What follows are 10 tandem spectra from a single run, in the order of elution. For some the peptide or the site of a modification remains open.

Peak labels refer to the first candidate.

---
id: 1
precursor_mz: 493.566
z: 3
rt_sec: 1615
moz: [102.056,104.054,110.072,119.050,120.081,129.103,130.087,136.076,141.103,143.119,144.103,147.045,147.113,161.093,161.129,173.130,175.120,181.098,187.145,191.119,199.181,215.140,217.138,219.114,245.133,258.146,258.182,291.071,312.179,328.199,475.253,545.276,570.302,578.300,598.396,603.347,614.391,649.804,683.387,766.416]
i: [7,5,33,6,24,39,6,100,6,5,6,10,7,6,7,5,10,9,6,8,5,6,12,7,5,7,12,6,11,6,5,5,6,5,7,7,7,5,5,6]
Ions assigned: 147.11 (y1 +K) | 475.25 (y4 +E(me)NA) | 603.35 (y5 +K) | 766.42 (y6 +Y) | 129.10 (y1-H2O) | 130.09 (y1-NH3) | 649.80 (y10-NH3++) | 102.06 (imm. E) | 136.08 (imm. Y)
Shortlist:
1) YQEEYYKE(me)NAK - very low, 35%
Neutral mass: 1477.676 Da

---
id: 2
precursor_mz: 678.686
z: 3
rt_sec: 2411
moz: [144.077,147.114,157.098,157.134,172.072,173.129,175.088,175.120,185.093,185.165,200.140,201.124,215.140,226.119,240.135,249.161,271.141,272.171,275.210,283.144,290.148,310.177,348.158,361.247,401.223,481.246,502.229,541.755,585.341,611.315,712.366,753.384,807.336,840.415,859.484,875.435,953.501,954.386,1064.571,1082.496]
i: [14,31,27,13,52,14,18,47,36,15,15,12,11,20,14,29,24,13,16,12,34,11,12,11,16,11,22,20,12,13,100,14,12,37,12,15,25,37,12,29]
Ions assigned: 147.11 (y1 +K) | 275.21 (y2 +K) | 753.38 (y6) | 840.42 (y7 +S) | 953.50 (b9) | 200.14 (a2)
Shortlist:
1) QVAKP(ox)NAEVQLSGEEYKK - very low, 30%
Neutral mass: 2033.036 Da

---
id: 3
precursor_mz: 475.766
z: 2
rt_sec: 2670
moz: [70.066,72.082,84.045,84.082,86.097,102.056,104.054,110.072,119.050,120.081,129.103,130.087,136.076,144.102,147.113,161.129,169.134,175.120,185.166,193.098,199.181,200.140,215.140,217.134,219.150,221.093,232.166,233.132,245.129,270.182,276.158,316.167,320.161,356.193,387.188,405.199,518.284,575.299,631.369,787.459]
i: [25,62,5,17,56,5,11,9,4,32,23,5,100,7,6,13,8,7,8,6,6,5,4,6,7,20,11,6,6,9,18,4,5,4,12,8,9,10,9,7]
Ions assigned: none
Shortlist: unassigned
Neutral mass: 949.517 Da

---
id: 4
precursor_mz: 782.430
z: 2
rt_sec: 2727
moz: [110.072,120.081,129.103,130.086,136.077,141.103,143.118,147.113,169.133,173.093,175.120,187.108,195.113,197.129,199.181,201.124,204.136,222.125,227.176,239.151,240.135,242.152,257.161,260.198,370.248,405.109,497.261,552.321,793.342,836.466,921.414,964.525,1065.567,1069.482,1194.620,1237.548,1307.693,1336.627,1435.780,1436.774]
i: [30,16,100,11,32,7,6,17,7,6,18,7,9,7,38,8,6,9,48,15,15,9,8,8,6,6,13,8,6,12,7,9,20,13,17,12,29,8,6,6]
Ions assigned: none
Shortlist: no reliable match
Neutral mass: 1562.845 Da

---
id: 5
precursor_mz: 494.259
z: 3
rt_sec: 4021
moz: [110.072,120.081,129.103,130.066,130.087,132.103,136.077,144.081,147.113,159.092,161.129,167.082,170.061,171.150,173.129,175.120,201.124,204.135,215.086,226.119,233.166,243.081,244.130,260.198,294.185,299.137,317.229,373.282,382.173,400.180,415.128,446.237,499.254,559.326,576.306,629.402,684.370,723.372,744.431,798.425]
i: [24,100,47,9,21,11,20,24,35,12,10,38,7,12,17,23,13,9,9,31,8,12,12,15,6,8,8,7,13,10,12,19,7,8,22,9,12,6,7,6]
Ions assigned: 147.11 (y1 +K) | 204.14 (y2 +G) | 446.24 (y6) | 559.33 (y7 +I) | 499.25 (b5) | 129.10 (y1-H2O) | 130.09 (y1-NH3) | 171.15 (a2) | 120.08 (imm. F)
Shortlist:
1) VVADNFQFIGGGAGK with an M+1 precursor - medium, 80%
Neutral mass: 1479.755 Da (M+1 peak)

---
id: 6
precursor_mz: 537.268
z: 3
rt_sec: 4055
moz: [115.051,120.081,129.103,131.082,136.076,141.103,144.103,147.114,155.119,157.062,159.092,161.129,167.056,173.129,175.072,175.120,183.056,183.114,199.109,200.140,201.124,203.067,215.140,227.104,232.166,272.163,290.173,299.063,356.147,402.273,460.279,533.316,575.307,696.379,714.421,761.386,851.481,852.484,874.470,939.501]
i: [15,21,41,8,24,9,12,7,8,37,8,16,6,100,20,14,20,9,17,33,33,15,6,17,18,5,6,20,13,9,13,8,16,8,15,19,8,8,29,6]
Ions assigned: none
Shortlist: unidentified
Neutral mass: 1608.782 Da

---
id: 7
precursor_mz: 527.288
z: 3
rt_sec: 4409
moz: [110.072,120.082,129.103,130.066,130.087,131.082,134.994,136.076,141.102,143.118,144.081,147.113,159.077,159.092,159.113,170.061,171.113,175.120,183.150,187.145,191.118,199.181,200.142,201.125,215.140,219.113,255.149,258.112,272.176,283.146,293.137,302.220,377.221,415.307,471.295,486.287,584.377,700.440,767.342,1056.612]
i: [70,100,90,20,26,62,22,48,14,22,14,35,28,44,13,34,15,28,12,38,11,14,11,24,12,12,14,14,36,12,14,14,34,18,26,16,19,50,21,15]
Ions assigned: 302.22 (y2 +LR(me)) | 415.31 (y3 +L) | 700.44 (y6 +GDL) | 1056.61 (y9 +NEI) | 159.08 (b2 +SA) | 767.34 (b7) | 131.08 (a2) | 110.07 (imm. H)
Shortlist:
1) SAEVHNEIGDLLLR(me) - very low, 20%
2) SAEVHNEIGD(me)LLLR - very low, 5%
These differ only in where the modification sits.
Neutral mass: 1578.842 Da

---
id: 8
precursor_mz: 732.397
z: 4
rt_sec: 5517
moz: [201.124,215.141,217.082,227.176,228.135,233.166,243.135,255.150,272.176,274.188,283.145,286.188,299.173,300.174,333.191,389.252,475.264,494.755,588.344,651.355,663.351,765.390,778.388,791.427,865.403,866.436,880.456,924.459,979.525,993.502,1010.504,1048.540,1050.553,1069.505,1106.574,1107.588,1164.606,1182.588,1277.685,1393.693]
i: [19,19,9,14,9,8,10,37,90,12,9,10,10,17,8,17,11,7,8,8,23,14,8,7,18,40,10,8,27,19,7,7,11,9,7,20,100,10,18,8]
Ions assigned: 274.19 (y2 +VR) | 663.35 (y5 +YPE) | 778.39 (y6 +D) | 865.40 (y7 +S) | 993.50 (y8 +K) | 1106.57 (y9 +I) | 1393.69 (y12 +SEA) | 227.18 (b2 +LI)
Shortlist:
1) LIELGHDKIDTALLSEAIKSDYPEVR with an M+1 precursor - fairly high, 90%
Mods: none
Neutral mass: 2925.559 Da (M+1 peak)
Residues whose order the peaks leave open: E3-L14, S15-A17, Y22-E24, V25-R26

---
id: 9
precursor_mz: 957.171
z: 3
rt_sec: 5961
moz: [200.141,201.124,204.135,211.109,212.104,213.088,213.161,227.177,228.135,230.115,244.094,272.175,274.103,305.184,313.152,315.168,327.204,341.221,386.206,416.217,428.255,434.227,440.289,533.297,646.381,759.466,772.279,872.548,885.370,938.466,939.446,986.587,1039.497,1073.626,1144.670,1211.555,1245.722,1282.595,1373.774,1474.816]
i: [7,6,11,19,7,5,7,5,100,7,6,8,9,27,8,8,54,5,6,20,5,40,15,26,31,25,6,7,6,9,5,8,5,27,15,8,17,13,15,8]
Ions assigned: 204.14 (y2 +GK) | 305.18 (y3 +T) | 434.23 (y4 +E) | 533.30 (y5 +V) | 646.38 (y6 +L) | 759.47 (y7 +I) | 872.55 (y8 +I) | 986.59 (y9 +N) | 1073.63 (y10 +S) | 1144.67 (y11 +A) | 1245.72 (y12 +T) | 1373.77 (y14 +GA) | 1474.82 (y15 +T) | 228.14 (b2 +VQ) | 327.20 (b3 +V) | 440.29 (b4 +I) | 1211.56 (b12) | 1282.60 (b13 +A) | 416.22 (y4-H2O) | 211.11 (b2-NH3) | 938.47 (b9-H2O) | 939.45 (b9-NH3) | 200.14 (a2) | 212.10 (internal ATG-H2O) | 213.16 (internal VI) | 227.18 (internal II) | 230.12 (internal ATG) | 244.09 (internal DQ) | 274.10 (internal DSA) | 315.17 (internal SNI) | 341.22 (internal QVI) | 386.21 (internal ASNI) | 428.26 (internal SNII)
Shortlist:
1) VQVIDQDSATGD(-h2o)ALTGATASNIILVETGK - very low, 35%
2) VQVIDQD(-h2o)SATGDALTGATASNIILVETGK - very low, 20%
3) VQVID(-h2o)QDSATGDALTGATASNIILVETGK - very low, 20%
These differ only in where the modification sits.
Neutral mass: 2868.491 Da

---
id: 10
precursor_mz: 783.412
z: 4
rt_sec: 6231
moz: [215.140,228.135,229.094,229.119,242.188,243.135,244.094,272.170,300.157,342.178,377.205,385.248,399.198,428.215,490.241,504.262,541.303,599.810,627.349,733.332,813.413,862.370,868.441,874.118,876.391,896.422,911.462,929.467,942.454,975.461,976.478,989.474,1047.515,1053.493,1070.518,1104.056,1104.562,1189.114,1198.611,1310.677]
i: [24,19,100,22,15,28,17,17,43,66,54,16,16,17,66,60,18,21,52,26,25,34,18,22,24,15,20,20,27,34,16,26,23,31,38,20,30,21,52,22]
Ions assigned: 377.21 (y3 +SE(me)K) | 627.35 (y5 +HI) | 813.41 (y7 +AD) | 942.45 (y8 +E) | 1070.52 (y9 +Q) | 1198.61 (y10 +K) | 599.81 (y10++) | 868.44 (y14++) | 1047.52 (y17++ +KDD) | 1104.06 (y18++ +L) | 1189.11 (y20++ +GI) | 399.20 (b4) | 1053.49 (y9-NH3) | 300.16 (internal LEG) | 342.18 (internal NNI) | 1104.56 (y18++ iso1)
Shortlist:
1) AVNNILEGILKDDFNYIKQEADHISE(me)K - very low, 35%
Neutral mass: 3129.619 Da

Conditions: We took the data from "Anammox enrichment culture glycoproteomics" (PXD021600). The study covers Candidatus Kuenenia stuttgartensis and Candidatus Brocadia sapporoensis. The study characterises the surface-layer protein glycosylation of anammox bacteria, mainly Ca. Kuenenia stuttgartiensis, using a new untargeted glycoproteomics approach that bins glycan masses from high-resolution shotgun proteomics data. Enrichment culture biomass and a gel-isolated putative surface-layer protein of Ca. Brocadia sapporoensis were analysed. Bead-beating lysis, TCA precipitation, reduction/alkylation, trypsin digestion, HLB desalting, optional ZIC glycopeptide enrichment or in-gel digestion; nanoLC C18 on Q Exactive Plus, DDA top10 (MS2 17K or 140K resolution). Sample details: material: enrichment culture biomass. Protein digestion was performed with trypsin. The fragmentation method was HCD.